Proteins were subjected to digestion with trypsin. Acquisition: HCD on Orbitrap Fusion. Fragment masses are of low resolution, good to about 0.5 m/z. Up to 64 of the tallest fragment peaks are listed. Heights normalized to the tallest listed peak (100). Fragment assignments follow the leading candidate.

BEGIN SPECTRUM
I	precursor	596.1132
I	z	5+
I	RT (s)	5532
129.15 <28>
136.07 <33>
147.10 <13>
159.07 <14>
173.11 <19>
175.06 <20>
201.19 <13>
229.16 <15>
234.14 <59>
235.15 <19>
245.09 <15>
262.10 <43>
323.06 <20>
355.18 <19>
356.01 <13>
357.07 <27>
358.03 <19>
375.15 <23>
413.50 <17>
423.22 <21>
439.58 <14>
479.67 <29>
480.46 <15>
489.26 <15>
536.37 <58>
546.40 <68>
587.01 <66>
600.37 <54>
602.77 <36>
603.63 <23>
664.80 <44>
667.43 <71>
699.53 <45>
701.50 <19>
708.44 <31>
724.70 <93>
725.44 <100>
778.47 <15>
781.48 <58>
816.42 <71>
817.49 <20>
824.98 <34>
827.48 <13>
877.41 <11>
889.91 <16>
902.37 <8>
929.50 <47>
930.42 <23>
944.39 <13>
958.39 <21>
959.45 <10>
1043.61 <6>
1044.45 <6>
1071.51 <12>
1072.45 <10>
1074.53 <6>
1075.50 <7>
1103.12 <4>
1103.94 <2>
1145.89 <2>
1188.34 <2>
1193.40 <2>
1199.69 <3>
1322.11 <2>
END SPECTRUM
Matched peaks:
* 175.06 = y_1
* 489.26 = y_8²⁺
* 546.40 = y_9²⁺
* 602.77 = y_10²⁺
* 781.48 = y_13²⁺
* 824.98 = y_14²⁺
* 889.91 = y_15²⁺
* 323.06 = b_3
* 423.22 = b_8²⁺
* 958.39 = b_9
* 479.67 = b_9²⁺
* 1071.51 = b_10
* 536.37 = b_10²⁺
* 1199.69 = b_11
* 600.37 = b_11²⁺
* 664.80 = b_12²⁺
* 708.44 = b_13²⁺
* 229.16 = y_2-NH3
* 375.15 = y_3-H2O
* 1074.53 = y_9-NH3
* 827.48 = b_8-H2O
* 699.53 = b_13-H2O²⁺
* 1043.61 = a_10
* 667.43 = y_11²⁺ or b_18³⁺
* 959.45 = b_9 M+1
* 1072.45 = b_10 M+1
Match: ANHPRPGDIIQESLDELNVSLREFAR
Reliability: 99%
Mods: none
Precursor error: +2.8 ppm
Bonds covered: 11 of 25
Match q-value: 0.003
Observed mass: 2975.530 Da
Peptide ends: one end was not made by the enzyme